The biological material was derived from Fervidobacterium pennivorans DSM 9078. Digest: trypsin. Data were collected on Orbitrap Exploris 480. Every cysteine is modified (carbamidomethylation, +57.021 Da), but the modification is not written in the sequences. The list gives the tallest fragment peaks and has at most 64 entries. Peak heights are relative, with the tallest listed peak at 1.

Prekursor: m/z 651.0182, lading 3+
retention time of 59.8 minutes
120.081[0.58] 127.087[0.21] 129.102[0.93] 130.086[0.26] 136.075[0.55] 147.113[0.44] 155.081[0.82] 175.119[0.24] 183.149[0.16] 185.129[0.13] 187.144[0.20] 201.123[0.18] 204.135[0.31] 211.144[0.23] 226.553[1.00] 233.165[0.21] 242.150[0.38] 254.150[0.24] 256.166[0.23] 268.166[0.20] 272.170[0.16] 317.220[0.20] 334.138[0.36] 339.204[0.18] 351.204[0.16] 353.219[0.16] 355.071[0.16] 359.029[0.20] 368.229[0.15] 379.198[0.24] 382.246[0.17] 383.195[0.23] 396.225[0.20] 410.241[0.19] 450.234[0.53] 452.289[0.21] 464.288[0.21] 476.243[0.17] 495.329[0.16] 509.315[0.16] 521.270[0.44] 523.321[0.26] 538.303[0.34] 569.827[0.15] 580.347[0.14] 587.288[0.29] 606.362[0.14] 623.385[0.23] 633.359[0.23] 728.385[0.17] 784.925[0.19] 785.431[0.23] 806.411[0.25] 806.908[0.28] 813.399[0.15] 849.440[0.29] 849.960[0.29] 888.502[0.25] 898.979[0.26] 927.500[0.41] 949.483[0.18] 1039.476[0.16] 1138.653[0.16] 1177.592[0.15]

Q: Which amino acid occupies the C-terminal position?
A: Lysine, i.e. K.

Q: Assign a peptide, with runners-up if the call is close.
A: PGVELTSEHLEKEELLK
Match probability: 99%

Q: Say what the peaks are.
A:
- y1, 147.113
- y3++, 187.144
- y7, 888.502
- y9, 1138.653
- y9++, 569.827
- y12++, 728.385
- y13++, 784.925
- y14++, 849.440
- y15++, 898.979
- y16++, 927.500
- b2, 155.081
- b3, 254.150
- b4, 383.195
- b8, 813.399
- y1-H2O, 129.102
- y1-NH3, 130.086
- a2, 127.087
- y13++ iso1, 785.431

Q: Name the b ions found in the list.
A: b2, b3, b4 and b8.

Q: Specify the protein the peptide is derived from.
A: Phosphoglycerate dehydrogenase-like oxidoreductase (Ferpe_0341, H9UAD9), residues 21 to 37.

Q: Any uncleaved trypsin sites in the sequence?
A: The sequence shows 1: after K12.

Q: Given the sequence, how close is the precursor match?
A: Using the theoretical m/z of 651.0176, one obtains an error of +0.9 ppm.